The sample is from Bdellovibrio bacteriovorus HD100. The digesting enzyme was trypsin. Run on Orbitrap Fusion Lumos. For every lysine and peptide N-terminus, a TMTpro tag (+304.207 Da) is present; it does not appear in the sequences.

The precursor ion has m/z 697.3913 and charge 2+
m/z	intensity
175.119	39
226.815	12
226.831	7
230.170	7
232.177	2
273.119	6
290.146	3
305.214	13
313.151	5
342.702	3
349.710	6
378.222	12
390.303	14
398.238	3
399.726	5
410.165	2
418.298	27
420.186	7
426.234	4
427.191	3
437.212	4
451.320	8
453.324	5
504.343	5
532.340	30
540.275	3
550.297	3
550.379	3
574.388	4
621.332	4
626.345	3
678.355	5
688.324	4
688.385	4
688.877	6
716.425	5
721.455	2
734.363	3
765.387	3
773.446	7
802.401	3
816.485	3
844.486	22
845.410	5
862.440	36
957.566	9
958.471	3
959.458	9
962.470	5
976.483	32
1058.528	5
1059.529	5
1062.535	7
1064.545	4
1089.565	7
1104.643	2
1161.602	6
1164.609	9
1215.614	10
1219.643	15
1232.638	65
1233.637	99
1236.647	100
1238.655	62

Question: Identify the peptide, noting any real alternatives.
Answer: LNPSGAIFDR (near certain)

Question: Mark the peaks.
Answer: y1 175.119 | y2-NH3 273.119 | y2 290.146 | whole tag 305.214 | int(PSGA) 313.151 | a1 390.303 | b1 418.298 | y3-NH3 420.186 | int(PSGAI) 426.234 | y3 437.212 | a2 504.343 | b2 532.340 | y4 550.297 | y5 621.332 | y6 678.355 | prec-H2O^2+ 688.385 | prec-NH3^2+ 688.877 | b4 716.425 | y7 765.387 | b5 773.446 | a6 816.485 | b6 844.486 | y8-NH3 845.410 | y8 862.440 | b7 957.566 | y9-H2O 958.471 | y9-NH3 959.458 | y9 976.483 | b8 1104.643